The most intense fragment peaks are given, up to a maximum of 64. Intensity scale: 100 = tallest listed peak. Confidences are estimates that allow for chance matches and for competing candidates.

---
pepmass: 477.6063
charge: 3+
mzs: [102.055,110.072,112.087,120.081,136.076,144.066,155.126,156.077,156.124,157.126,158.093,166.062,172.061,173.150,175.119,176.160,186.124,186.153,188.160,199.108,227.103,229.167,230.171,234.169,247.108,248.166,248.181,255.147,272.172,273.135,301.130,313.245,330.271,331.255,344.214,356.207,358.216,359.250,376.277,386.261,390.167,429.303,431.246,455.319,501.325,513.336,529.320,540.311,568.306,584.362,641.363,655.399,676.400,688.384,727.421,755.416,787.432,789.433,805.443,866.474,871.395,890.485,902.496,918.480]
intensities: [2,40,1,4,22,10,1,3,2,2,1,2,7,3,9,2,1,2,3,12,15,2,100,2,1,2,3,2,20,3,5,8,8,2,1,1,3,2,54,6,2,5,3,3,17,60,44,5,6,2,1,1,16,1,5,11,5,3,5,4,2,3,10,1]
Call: [+229.1629]-AK[+100.0160]PEYHK[+229.1629]
Certainty: 90%
Could also be: n/a
Calculated mass: 1429.7971 Da
Precursor error: -0.0 ppm
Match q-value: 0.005
Organism: Homo sapiens
Neutral mass: 1429.797 Da
Fragment ions: y1 376.277, y2 513.336, y3 676.400, y4 805.443, y5 902.496, b2 529.320, b4 755.416, b5 918.480, y1-NH3 359.250, y4-H2O 787.432, a2 501.325, a4 727.421, a5 890.485, int. PE-CO 199.108, int. PE 227.103, int. YH-CO 273.135, int. YH 301.130, int. PEY 390.167, E immonium 102.055, H immonium 110.072, Y immonium 136.076, intact tag 230.171

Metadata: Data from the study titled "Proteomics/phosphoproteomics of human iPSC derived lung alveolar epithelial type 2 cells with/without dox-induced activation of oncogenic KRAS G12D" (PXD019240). The sample was taken from Homo sapiens. Experimental condition: strain: iPSC line with NKX2-1 GFP and SFTPC tdTomato reporters; material: iPSC-derived alveolar epithelial type 2 cells; genotype: doxycycline-inducible KRAS G12D in AAVS1; extract: whole proteome; tmt mix: doxycycline vs vehicle. Protease used: trypsin. The instrument used was Q Exactive HF-X. Fragment m/z values are singly charged equivalents where a charge could be assigned, and as recorded otherwise.